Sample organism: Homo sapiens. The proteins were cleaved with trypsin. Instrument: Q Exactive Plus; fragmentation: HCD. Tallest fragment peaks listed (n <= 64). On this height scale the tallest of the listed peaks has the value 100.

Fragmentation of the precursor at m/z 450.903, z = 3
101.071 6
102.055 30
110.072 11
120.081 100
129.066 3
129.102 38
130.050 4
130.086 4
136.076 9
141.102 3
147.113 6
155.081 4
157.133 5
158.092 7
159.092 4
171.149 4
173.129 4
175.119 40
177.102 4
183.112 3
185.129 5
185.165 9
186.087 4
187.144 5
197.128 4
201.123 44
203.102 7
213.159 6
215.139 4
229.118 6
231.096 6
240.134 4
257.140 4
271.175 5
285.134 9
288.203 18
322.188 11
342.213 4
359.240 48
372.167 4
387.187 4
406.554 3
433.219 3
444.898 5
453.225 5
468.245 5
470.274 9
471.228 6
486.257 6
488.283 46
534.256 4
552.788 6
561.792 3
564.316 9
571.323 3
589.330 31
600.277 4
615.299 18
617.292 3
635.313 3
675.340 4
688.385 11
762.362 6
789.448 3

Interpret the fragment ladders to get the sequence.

A precursor at m/z 450.903 with charge 3+ means a neutral mass of 1349.687 Da.

y-ion ladder, read starting at the C-terminus, from H2O plus a proton (19.018):
y1 175.119: +156.101 = R
y2 288.203: +113.084 = L/I
y3 359.240: +71.037 = A
y4 488.283: +129.043 = E
y5 589.330: +101.047 = T
Delta mass, final y ion to intact peptide (MH+): 761.36 = a stretch of undetermined residues

The b series goes from the N-terminus, and its starting value is a proton (1.007):
b2 229.118: +228.111 = possibly D + L/I, or E + V, or M + P (order not shown)
b4 486.257: +257.139 = possibly E + K, or R + T (order not shown)
b5 615.299: +129.042 = E
b6 762.362: +147.063 = F

Combined: <gap 228.111><gap 257.139>EFTEALR. These steps give only the mass of each gap. Each L may be isoleucine.

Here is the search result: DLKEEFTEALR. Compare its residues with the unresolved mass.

DL accounts for the 228.111 gap (calc. 228.111).
KE accounts for the 257.139 gap (calc. 257.138).
Its calculated mass is 1349.683 Da, and the precursor gives 1349.687.

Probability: 99%
Peak assignments:
102.055	imm(E)
120.081	imm(F)
157.133	int. AL-CO
158.092	y1-NH3+
175.119	y1+
185.129	int. AL
201.123	a2+
203.102	int. TE-CO
229.118	b2+
231.096	int. TE
271.175	y2-NH3+
288.203	y2+
342.213	y3-NH3+
359.240	y3+
387.187	int. KEE
433.219	y7++
444.898	precursor-H2O+++
468.245	b4-H2O+
470.274	y4-H2O+
486.257	b4+
488.283	y4+
534.256	int. KEEF
552.788	y9-H2O++
561.792	y9++
571.323	y5-H2O+
589.330	y5+
615.299	b5+
762.362	b6+